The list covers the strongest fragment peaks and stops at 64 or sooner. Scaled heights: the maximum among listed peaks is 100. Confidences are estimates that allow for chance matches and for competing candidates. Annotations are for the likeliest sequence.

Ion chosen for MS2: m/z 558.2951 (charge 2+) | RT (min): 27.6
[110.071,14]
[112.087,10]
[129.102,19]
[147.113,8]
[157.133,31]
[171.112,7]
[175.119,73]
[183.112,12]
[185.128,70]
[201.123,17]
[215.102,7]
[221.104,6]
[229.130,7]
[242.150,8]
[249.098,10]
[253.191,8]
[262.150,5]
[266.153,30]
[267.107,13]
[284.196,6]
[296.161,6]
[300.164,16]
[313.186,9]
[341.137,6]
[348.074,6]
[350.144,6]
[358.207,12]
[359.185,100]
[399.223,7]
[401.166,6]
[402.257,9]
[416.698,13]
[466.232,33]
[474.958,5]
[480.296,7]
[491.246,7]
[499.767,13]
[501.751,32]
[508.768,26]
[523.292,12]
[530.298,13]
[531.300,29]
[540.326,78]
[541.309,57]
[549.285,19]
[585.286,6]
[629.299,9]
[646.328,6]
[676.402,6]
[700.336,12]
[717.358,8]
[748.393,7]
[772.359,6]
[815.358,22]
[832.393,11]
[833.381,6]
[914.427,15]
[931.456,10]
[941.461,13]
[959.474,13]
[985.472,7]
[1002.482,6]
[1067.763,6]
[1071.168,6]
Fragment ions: {"immonium R-NH3": 112.087, "a2": 157.133, "int(AV)": 171.112, "y1": 175.119, "b2": 185.128, "int(VD)": 215.102, "b3": 284.196, "y6^2": 359.185, "b4": 399.223, "int(VDAD)": 401.166, "y3": 402.257, "y7^2": 416.698, "y8^2": 466.232, "y9^2": 501.751, "y4": 531.300, "p-H2O^2": 549.285, "b6": 585.286, "y5-NH3": 629.299, "y5": 646.328, "y6-NH3": 700.336, "y6": 717.358, "y7-NH3": 815.358, "y7": 832.393, "y8-NH3": 914.427, "y8": 931.456, "b9": 941.461, "y9-NH3": 985.472}
Hits:
  LAVDADEARR (prob. 99%)
Modifications: none; Chemical formula: C45H78N16O17; Matched intensity: 54%; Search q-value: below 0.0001; Source protein: Importin subunit alpha (AXG93_154s1720, A0A176VIB3); Residues: 18-27; Residues whose order the peaks leave open: A8-R9

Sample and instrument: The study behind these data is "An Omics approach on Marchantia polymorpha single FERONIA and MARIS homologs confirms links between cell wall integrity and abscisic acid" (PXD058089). The sample was sourced from Marchantia polymorpha. Sample conditions: run type: fraction series; material: thallus with rhizoids; pooled conditions: Tak-1, Tak-2, Mpfer-1, Mpmri-1; extract: strong cation exchange fractionation; fraction: SCX fraction 8. The proteins underwent trypsin digestion. Instrument and fragmentation method: Q Exactive Plus, HCD.